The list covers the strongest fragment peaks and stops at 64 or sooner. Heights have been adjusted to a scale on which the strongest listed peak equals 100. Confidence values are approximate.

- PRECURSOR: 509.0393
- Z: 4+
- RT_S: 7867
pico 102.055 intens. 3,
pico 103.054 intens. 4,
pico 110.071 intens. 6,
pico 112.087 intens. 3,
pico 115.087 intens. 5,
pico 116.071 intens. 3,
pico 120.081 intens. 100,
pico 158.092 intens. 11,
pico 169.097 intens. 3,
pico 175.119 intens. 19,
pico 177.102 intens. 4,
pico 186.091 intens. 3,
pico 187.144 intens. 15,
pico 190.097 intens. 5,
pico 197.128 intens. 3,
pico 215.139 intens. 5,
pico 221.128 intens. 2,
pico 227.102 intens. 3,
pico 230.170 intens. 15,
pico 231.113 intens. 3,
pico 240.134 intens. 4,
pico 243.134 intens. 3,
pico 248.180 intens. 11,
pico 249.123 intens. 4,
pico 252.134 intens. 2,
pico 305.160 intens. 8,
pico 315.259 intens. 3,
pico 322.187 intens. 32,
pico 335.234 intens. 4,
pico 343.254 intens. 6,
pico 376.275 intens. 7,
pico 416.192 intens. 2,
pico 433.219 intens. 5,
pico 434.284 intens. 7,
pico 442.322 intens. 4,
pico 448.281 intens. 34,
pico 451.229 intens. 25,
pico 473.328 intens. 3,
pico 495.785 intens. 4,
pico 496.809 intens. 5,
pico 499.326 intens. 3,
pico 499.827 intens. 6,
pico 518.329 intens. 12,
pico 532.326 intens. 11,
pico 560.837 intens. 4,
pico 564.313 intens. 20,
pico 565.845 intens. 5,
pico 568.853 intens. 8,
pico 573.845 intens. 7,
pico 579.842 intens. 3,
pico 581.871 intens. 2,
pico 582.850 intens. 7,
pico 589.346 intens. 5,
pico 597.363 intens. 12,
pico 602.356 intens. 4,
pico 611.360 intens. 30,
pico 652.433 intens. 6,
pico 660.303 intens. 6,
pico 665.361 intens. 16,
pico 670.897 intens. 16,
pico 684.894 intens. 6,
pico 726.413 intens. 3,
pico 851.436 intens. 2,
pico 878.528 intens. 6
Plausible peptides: {"(+229.16)-LVARPEPATGFTLEFR": "99%"}
Error: -1.4 ppm
Explained intensity: 74%
Bond coverage: 13 of 15
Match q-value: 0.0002
Species: Mus musculus
Observed mass: 2032.128 Da
Residues the ladder does not order: A3-R4, P5-E6
Peaks accounted for: 120.081 (immonium F); 448.281 (b6²⁺); 322.187 (y2); 611.360 (b10²⁺); 451.229 (y3); 564.313 (y4); 175.119 (y1); 665.361 (y5); 230.170 (whole tag); 187.144 (int(TL-CO)); 532.326 (b8²⁺); 158.092 (y1-NH3); 305.160 (y2-NH3); 573.845 (b9-H2O²⁺); 582.850 (b9²⁺); 878.528 (b6-NH3); 684.894 (b11²⁺); 652.433 (b4-NH3); 343.254 (b1); 496.809 (b7²⁺); 215.139 (int(TL)); 433.219 (y3-H2O); 442.322 (b2); 335.234 (b4²⁺); 249.123 (int(FT)); 602.356 (b10-H2O²⁺); 231.113 (int(FT-H2O)); 102.055 (immonium E); 726.413 (b12-H2O²⁺); 169.097 (int(PA)); 112.087 (immonium R-NH3); 227.102 (int(PE)); 243.134 (int(LE)); 197.128 (int(TL-H2O)); 315.259 (a1); 221.128 (int(FT-CO)); 851.436 (y7-H2O)

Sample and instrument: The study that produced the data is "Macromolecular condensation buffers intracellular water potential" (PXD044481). Origin (species): Mus musculus. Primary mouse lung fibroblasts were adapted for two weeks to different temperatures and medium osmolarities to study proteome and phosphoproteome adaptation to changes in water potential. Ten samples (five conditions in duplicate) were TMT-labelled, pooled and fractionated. Recorded for this sample: material: primary lung fibroblasts; tmt channels: control, hypoosmotic, hyperosmotic, low temperature, high temperature (duplicates) mixed in one run. Digestion protease: trypsin. Mass spectrometer: Q Exactive. Fragmentation method: HCD.